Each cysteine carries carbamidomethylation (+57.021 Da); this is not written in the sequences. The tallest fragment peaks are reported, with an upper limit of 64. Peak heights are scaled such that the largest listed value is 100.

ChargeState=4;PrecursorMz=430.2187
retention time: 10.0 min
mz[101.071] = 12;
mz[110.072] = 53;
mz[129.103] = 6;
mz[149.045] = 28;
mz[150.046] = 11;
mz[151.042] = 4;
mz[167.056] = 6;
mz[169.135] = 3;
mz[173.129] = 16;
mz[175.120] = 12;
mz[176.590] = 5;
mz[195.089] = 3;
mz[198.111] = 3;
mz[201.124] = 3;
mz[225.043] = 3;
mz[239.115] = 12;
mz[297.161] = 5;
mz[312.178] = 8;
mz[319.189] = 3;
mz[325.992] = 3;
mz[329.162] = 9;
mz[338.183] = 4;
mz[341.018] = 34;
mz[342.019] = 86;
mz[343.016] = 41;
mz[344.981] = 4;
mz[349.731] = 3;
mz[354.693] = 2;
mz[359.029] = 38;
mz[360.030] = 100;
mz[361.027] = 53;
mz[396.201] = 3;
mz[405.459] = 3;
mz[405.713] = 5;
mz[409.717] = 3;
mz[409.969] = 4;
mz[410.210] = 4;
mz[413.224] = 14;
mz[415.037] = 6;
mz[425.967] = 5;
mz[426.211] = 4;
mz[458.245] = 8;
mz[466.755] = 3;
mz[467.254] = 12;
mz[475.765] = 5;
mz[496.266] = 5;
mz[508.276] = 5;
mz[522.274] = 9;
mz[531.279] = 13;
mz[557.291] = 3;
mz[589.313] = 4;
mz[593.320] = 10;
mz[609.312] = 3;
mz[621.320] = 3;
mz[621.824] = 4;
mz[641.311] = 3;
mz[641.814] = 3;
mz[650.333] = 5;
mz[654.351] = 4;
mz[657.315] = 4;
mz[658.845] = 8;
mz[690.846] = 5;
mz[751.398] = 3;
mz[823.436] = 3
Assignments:
175.120: y(1) +R
312.178: y(2) +H
413.224: y(3) +T
657.315: y(5) +PM(ox)
329.162: y(5)^2
641.311: y(10)^2
690.846: y(11)^2 +V
239.115: b(2) +HT
338.183: b(3) +V
354.693: b(6)^2 +VDR
467.254: b(8)^2 +PQ
531.279: b(9)^2 +Q
396.201: y(3)-NH3
198.111: y(3)-H2O^2
496.266: y(4)-CH4SO
593.320: y(5)-CH4SO
297.161: y(5)-CH4SO^2
609.312: y(10)-CH4SO^2
658.845: y(11)-CH4SO^2
458.245: b(8)-H2O^2
522.274: b(9)-H2O^2
425.967: p-NH3^4
101.071: imm Q
110.072: imm H
641.814: y(10)^2 isotope
Candidate: HTVVDRPQQPM(ox)THR
Match probability: 99%
Lower-ranked matches: none
Elemental formula: C71H116N26O22S
Calculated mass: 1716.8478 Da
Mass error: -1.2 ppm
Cleavages seen: 9 of 13
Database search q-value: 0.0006
Organism: Homo sapiens
Neutral mass: 1716.846 Da
Peptide ends: one end was not made by the enzyme
Order taken from the database: H1-T2, D5-R6, P7-Q8, P10-M11

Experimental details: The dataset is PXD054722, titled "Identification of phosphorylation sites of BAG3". Sample source (organism): Homo sapiens. Recorded for this sample: strain: HEK293; material: cells; genotype: BAG3-FLAG + CaMKIIδ(D-S)-Myc overexpression; extract: anti-FLAG immunoprecipitate, BAG3 gel band, trypsin digest. The peptides come from proteins digested with trypsin. Acquisition details: instrument Q Exactive, fragmentation HCD.